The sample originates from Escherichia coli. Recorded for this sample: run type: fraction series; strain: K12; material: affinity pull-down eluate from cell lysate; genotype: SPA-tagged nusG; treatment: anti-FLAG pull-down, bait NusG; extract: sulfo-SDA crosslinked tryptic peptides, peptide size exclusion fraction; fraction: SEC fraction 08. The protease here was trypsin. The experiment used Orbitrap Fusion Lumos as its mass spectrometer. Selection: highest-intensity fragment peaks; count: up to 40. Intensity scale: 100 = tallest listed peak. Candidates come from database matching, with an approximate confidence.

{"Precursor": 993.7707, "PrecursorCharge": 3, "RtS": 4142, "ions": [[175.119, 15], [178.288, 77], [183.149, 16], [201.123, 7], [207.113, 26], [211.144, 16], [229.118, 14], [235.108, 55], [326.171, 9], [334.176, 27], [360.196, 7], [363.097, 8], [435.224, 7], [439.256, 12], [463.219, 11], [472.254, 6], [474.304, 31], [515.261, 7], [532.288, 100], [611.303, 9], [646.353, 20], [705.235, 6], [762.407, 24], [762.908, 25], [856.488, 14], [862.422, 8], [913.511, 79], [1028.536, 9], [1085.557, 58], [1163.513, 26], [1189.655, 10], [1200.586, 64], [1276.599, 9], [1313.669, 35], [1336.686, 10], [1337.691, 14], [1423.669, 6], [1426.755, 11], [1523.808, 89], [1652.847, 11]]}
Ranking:
* SC(cam)DMTQVSADYNALFIGDEC(cam)AVPPYR [0.90]
Mods: carbamidomethylation on C2 and carbamidomethylation on C20; Chemical formula: C127H191N33O44S3; Error: +0.6 ppm; Backbone bonds with an ion: 7 of 25; Taxon: Escherichia coli; Order taken from the database: S1-D3, M4-L14, G17-E19, C20-V22, P23-Y25
Marked peaks: {"y1": 175.12, "b3": 363.10, "y4-NH3": 515.26, "y4": 532.29, "b6-H2O": 705.24, "y7": 862.42, "y10": 1163.51, "y11": 1276.60, "y12": 1423.67}